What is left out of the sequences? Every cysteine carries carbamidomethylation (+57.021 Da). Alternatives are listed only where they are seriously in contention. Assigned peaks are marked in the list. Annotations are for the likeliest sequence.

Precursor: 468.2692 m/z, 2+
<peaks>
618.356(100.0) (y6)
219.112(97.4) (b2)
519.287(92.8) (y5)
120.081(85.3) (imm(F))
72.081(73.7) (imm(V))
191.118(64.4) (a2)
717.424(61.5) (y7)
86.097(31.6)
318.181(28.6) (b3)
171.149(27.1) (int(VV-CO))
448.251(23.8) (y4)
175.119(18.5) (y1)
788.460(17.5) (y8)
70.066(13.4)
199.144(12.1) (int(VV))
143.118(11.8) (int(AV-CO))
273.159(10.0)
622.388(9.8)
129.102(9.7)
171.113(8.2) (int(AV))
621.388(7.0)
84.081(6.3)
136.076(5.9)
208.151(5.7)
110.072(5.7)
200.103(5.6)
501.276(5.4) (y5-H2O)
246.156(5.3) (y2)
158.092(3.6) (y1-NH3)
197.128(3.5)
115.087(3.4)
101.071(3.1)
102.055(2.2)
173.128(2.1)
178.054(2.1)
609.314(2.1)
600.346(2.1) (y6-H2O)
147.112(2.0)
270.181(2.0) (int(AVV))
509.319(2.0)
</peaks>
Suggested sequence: FAVVATTAR - 99%
Theoretical neutral mass: 934.5236 Da | Error: +0.2 ppm | Bonds covered: 7 of 8 | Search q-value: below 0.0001 | Precursor neutral mass: 934.524 Da | Residues the ladder does not order: none

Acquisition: The sample was prepared from Amycolatopsis mediterranei S699. Sample conditions: material: cells. The enzyme used for digestion was trypsin. Measured on Q Exactive.